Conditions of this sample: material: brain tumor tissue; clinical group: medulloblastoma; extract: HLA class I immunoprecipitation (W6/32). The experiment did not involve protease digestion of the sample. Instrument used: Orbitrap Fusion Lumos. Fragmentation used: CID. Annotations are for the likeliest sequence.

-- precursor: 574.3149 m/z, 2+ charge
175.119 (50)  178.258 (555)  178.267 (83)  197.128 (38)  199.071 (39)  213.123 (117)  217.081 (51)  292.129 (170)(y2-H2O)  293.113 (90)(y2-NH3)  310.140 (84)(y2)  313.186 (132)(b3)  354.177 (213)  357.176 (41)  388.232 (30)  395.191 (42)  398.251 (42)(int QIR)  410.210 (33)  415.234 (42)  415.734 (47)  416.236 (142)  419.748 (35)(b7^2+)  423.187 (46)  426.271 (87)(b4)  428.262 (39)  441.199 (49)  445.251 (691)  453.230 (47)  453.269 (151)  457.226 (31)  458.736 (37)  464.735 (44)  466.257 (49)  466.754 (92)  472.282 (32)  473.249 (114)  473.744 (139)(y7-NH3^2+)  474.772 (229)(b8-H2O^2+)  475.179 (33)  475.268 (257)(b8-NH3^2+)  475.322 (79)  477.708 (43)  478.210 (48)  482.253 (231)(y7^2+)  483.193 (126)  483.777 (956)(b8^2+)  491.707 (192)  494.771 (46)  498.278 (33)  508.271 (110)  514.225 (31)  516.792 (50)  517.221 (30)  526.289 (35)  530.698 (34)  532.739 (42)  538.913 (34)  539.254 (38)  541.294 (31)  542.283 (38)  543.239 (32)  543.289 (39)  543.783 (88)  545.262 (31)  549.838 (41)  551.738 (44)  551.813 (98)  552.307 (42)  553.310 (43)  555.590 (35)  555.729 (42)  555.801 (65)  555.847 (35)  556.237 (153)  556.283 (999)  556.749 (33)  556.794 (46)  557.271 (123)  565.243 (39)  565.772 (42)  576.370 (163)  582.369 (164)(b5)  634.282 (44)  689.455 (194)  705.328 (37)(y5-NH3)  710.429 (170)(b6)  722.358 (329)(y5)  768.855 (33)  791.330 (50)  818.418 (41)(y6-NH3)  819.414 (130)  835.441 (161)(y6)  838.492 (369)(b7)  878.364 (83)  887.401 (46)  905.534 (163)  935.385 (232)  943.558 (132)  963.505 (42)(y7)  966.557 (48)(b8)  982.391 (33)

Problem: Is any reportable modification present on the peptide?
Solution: None to report.

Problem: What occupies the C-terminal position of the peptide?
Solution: Y (tyrosine).

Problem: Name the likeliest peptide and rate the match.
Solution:
  LAQIRQQQY | 99%

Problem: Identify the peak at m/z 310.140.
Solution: At m/z 310.140 the ion is y2, which denotes the last 2 residues (QY), charge 1+.

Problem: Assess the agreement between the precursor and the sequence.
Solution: theoretical_mz=574.3146; error=+0.6 ppm.

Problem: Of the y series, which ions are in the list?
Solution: y2, y5, y6 and y7.